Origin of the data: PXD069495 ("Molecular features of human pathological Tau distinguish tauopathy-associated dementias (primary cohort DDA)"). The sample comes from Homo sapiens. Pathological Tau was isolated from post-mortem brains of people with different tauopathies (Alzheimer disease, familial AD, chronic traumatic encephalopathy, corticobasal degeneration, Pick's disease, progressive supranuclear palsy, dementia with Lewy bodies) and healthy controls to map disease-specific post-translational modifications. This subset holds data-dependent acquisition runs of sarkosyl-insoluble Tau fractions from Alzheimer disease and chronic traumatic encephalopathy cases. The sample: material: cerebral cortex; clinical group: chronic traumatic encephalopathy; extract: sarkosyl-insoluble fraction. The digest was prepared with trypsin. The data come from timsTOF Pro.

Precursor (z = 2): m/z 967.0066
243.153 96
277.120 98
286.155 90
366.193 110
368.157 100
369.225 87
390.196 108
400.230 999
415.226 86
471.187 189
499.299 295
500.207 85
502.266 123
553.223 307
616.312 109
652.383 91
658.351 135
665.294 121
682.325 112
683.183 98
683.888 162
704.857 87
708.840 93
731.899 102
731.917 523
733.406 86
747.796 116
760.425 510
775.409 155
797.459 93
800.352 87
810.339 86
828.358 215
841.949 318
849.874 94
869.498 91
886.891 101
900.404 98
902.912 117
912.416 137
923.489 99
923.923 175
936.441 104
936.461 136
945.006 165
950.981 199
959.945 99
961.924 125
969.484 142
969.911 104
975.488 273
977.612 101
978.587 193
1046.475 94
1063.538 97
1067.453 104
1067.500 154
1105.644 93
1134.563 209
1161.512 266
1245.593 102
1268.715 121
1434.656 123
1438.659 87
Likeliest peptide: SYYGPPYAGPGVTHVIVR
Certainty: 0.90
Calculated mass: 1931.9894 Da; Cleavages seen: 6 of 17; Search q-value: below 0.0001; Protein: Pleckstrin homology domain-containing family B member 1 (PLEKHB1, Q9UF11); Location: 191-208; Protein's organism: Homo sapiens; Order not shown by the fragments: A8-R18
Ions assigned: 471.187: b4; 665.294: b6; 731.917: y14 2+; 760.425: y15 2+; 810.339: b7-H2O; 828.358: b7; 841.949: y16 2+; 923.489: y17 2+; 1105.644: y11; 1268.715: y12